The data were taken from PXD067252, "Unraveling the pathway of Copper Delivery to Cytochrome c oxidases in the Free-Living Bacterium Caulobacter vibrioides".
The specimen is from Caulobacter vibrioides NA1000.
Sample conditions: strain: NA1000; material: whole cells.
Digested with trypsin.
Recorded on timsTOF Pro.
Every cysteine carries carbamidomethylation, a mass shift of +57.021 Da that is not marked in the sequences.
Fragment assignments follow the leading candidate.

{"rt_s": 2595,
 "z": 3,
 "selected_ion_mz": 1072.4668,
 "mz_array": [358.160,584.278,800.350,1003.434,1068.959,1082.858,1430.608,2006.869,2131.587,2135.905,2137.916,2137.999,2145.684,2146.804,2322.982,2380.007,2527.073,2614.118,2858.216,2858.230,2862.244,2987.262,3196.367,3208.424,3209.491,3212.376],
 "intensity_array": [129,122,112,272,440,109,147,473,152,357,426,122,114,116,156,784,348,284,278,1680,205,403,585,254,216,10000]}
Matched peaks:
y17²⁺ 1003.434
y18²⁺ +M 1068.959
y19 +W 2322.982
y20 +G 2380.007
y21 +F 2527.073
y22 +S 2614.118
y24 +PF 2858.230
y25 +E 2987.262
b3 +EVE 358.160
Candidate sequences:
#1 EVEPFSFGWMPTSGPHEIYYEECGNPR, highly likely
PTMs: only the fixed ones
Elemental formula: C145H199N35O45S2
Calculated monoisotopic mass: 3214.3801 Da
Intensity explained: 25%
Protein: Proline iminopeptidase (CCNA_01285, A0A0H3C7R9)
Taxon: Caulobacter vibrioides
Observed mass: 3214.379 Da